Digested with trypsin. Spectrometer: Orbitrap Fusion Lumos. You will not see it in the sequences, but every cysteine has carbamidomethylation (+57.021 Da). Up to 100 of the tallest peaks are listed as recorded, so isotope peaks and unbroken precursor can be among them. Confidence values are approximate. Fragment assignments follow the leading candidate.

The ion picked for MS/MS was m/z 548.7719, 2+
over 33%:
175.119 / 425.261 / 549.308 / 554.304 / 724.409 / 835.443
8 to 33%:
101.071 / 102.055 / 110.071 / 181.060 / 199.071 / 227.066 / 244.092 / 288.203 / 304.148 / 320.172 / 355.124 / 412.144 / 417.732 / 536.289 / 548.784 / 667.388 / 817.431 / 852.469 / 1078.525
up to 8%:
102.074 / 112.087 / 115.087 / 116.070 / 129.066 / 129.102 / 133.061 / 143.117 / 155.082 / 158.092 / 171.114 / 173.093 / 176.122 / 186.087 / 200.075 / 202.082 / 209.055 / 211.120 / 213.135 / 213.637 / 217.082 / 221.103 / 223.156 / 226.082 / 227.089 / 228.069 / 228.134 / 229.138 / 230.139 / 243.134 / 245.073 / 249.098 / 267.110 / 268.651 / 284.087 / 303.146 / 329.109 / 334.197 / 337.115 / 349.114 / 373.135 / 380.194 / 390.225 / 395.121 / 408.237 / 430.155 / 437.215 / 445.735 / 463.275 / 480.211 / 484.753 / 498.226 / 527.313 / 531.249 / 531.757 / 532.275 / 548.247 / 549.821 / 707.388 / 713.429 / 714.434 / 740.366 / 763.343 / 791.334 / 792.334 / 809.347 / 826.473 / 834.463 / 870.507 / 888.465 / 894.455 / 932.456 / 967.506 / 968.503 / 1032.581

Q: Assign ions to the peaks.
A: 175.119 y1 +R, 288.203 y2 +L, 425.261 y3 +H, 554.304 y4 +E, 667.388 y5 +L, 334.197 y5(2+), 724.409 y6 +G, 852.469 y7 +Q, 245.073 b2 +ED, 373.135 b3 +Q, 430.155 b4 +G, 809.347 b7 +LEH, 158.092 y1-NH3, 408.237 y3-NH3, 536.289 y4-H2O, 268.651 y4-H2O(2+), 707.388 y6-NH3, 834.463 y7-H2O, 835.443 y7-NH3, 417.732 y7-H2O(2+), 227.066 b2-H2O, 355.124 b3-H2O, 412.144 b4-H2O, 791.334 b7-H2O, 102.055 a1, 217.082 a2, 143.117 int GL-CO, 171.114 int GL, 186.087 int QG, 243.134 int LE, 244.092 int DQ, 249.098 int EH-H2O, 267.110 int EH, 380.194 int LEH, 437.215 int GLEH, 101.071 imm. Q, 110.071 imm. H, 112.087 imm. R-NH3, 102.074 imm. Q+i, 176.122 y1+i, 228.069 b2-H2O+i

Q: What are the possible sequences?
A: EDQGLEHLR [secure, 99%]

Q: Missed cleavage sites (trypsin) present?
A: None.